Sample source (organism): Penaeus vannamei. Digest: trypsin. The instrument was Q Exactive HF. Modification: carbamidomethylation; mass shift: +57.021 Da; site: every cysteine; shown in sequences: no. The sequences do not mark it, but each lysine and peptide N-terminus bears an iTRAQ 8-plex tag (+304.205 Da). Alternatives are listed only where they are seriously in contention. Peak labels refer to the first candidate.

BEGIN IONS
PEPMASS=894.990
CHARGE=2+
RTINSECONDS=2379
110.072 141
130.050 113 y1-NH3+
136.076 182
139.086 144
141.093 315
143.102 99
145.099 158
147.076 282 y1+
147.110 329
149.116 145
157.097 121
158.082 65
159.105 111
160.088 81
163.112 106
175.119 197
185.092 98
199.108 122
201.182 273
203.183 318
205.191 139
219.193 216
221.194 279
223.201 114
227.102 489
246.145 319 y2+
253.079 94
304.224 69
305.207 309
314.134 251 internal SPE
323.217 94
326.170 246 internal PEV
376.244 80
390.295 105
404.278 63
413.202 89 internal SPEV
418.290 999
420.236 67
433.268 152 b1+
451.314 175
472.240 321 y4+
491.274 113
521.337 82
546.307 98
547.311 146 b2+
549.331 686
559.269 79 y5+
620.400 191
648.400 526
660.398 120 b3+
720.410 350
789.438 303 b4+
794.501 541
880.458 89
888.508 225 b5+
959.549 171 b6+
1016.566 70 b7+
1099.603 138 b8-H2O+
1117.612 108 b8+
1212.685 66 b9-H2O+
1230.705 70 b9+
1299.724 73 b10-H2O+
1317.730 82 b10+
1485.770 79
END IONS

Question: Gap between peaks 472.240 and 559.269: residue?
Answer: The two peaks differ by 87.029; this matches serine (S), residue mass 87.032.

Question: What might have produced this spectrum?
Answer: QNLEVAGTISPEVQ (99%)

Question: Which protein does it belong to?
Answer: Putative exocyst complex component 3 isoform X1 (C7M84_019032, A0A423SFZ4), residues 434 to 447 (shared; other genes: 1).

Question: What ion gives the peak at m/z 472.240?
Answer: You are looking at y4+ at m/z 472.240, which corresponds to the last 4 residues (PEVQ), charge 1+.

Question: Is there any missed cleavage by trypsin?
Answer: No missed cleavages.

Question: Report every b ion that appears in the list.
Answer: b1, b2, b3, b4, b5, b6, b7, b8, b9 and b10.